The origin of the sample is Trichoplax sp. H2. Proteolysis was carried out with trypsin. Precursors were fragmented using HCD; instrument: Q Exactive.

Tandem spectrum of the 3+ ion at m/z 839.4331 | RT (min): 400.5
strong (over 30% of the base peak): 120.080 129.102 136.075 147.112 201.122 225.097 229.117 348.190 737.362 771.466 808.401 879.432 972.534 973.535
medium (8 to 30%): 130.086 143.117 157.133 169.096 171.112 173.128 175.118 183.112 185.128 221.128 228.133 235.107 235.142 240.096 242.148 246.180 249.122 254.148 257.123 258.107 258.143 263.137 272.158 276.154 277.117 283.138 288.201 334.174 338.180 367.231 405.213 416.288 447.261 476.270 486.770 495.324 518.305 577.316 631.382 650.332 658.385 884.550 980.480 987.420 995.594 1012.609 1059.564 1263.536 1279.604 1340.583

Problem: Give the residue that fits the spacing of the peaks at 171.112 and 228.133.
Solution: Here the gap is 57.021, a match for glycine (G) with its residue mass of 57.021.

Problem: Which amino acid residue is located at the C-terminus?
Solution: K, lysine.

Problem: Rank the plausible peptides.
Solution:
* VAGTDEEVDAFELQQILNQGLVK (high)

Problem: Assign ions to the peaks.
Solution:
ion	m/z
y1 +K	147.11
y2 +V	246.18
y4 +GL	416.29
y6 +NQ	658.39
y7 +L	771.47
y8 +I	884.55
y9 +Q	1012.61
b2 +VA	171.11
b3 +G	228.13
b10	987.42
b12 +FE	1263.54
y1-H2O	129.10
y1-NH3	130.09
a2	143.12
imm. F	120.08
Probably co-isolated: LAYVALDFEQEMQTAASSSSLEK (3+, m/z 840.07): b2 185.13, y2 276.15, b3 348.19, b4 447.26, y4 476.27, b6 631.38, y6 650.33, y7 737.36, y8 808.40, y9 879.43, y10 980.48